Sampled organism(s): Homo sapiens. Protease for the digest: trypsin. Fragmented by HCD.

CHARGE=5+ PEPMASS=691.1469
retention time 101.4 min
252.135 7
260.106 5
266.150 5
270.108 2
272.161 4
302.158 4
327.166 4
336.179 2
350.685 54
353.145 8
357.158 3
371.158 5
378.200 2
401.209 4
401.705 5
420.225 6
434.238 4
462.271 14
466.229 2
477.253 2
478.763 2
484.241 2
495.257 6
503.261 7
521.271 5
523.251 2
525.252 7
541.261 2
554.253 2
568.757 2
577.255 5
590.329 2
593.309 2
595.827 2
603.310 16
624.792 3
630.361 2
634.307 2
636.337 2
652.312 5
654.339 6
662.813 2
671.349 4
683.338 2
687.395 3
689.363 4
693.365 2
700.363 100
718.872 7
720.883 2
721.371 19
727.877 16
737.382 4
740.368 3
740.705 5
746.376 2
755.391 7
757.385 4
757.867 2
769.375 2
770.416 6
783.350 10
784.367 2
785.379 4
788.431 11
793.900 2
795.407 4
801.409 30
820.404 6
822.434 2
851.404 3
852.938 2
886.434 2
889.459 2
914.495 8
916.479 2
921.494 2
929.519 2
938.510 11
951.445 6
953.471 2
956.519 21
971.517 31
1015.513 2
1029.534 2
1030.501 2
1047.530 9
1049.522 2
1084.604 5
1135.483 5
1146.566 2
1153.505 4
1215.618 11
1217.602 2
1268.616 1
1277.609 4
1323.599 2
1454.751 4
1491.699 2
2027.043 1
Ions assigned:
internal PPG: 252.135
b3: 260.106
internal PPA: 266.150
internal PDG: 270.108
internal GTL: 272.161
y5++: 302.158
internal PAGT: 327.166
y6++: 350.685
b4: 357.158
internal PDGT: 371.158
y7++: 401.209
internal PAPPG: 420.225
internal PPAPV: 462.271
y9-H2O++: 477.253
internal PDGTL: 484.241
internal PAGTPA: 495.257
internal PPGPAT: 521.271
b6: 525.252
internal PDGTLG: 541.261
y5: 603.310
y6-NH3: 683.338
y6: 700.363
y14-H2O++: 718.872
b8: 721.371
y14++: 727.877
y7: 801.409
b10: 889.459
y8: 914.495
y9: 971.517
b12: 1047.530
y10: 1084.604
b14: 1215.618
y14: 1454.751
Peptide matches:
- GAMPPAPVPAGTPAPPGPATMMPDGTLGLTPPTTER (0.90)
Modified residues: none
Formula: C151H243N39O47S3
Calculated mass: 3450.6986 Da
Cleavages seen: 14 of 35
Protein: Non-POU domain-containing octamer-binding protein (NONO, Q15233)
Residues: 399-434
Taxon: Homo sapiens
Residues the ladder does not order: G1-M3, P5-A6, P7-V8, P9-A10, G11-T12, P13-A14, P15-M22, P23-T26, P32-R36